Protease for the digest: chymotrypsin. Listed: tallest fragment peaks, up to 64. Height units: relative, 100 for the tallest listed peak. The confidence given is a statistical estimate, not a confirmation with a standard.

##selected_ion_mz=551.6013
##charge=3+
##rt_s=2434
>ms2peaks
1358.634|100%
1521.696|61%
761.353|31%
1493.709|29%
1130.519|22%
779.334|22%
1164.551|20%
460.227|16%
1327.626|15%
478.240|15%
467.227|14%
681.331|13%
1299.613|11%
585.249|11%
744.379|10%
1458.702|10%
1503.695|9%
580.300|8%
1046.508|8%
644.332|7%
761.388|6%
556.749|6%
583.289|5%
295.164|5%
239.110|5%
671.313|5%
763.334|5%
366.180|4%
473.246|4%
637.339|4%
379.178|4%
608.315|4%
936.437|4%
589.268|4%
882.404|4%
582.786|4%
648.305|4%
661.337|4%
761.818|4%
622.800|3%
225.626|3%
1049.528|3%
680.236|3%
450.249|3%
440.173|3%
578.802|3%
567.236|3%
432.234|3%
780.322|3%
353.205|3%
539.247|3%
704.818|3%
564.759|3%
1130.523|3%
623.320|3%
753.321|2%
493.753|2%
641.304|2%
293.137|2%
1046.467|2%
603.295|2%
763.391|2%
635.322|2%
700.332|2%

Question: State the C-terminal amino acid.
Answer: The residue is leucine or isoleucine (L/I).

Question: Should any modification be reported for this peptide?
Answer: No, none to report.

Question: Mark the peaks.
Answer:
295.164,y2
366.180,internal HID
379.178,b4
450.249,a5
460.227,b5-H2O
467.227,internal DITH
478.240,b5
556.749,b11-H2O^2+
585.249,internal PSVEGD
589.268,b6-H2O
681.331,y12^2+
761.353,b14^2+
761.388,y6
779.334,b8
1046.508,y9
1130.523,b11
1358.634,b13
1458.702,y13
1493.709,a14
1503.695,b14-H2O
1521.696,b14

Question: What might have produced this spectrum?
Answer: GHPSVEGDITHIDYL
Conf.: very strong

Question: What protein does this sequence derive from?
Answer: Serine/threonine-protein phosphatase BSU1 (BSU1, Q9LR78), residues 526 to 540; it is shared, with other genes numbering 2.

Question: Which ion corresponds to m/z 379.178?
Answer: Identity of m/z 379.178: b4 - the first 4 residues (GHPS), charge 1+.

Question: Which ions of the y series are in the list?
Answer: y2, y6, y9, y12 and y13.

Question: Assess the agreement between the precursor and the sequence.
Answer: We calculate m/z 551.6020, so the error is -1.3 ppm.